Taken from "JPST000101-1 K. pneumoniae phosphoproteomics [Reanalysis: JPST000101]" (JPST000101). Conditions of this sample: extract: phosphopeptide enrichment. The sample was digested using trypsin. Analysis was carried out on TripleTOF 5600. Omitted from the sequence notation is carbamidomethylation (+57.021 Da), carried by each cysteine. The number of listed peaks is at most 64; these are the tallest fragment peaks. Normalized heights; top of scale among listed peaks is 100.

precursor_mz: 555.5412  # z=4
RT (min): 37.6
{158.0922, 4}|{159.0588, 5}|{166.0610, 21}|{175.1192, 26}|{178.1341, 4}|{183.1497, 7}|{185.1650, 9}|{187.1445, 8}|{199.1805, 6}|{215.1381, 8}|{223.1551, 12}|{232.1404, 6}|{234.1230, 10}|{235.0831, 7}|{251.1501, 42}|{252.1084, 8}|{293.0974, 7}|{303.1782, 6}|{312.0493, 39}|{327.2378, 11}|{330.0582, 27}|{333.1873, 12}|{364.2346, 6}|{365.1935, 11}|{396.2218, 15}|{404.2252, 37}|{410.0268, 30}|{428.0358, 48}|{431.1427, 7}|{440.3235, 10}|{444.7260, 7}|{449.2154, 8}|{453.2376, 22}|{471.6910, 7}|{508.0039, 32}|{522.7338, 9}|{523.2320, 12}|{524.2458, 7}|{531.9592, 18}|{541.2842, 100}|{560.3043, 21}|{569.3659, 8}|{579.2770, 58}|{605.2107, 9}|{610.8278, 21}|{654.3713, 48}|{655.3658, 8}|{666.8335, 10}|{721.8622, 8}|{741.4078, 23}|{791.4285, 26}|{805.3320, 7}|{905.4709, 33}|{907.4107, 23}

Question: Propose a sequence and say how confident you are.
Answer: KVVLEGDEETTINHIHATGR 99%

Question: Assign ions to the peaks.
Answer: 175.1192 is y1; 232.1404 is y2; 333.1873 is y3; 404.2252 is y4; 541.2842 is y5; 654.3713 is y6; 791.4285 is y7; 396.2218 is y7^2+; 905.4709 is y8; 453.2376 is y8^2+; 560.3043 is y10^2+; 610.8278 is y11^2+; 327.2378 is b3; 440.3235 is b4; 569.3659 is b5; 741.4078 is b7; 158.0922 is y1-17; 444.7260 is y8-17^2+; 666.8335 is y12-17^2+; 187.1445 is int(TI-28); 215.1381 is int(TI); 223.1551 is int(HI-28); 251.1501 is int(HI); 252.1084 is int(NH); 365.1935 is int(INH); 431.1427 is int(EGDE)

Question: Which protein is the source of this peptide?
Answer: Stationary-phase-induced ribosome-associated protein (sra, A0A0W8AU70), residues 22 to 41.

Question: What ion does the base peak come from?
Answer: The peak at m/z 541.2842 is the ion y5, which here means the last 5 residues (HATGR), charge 1+.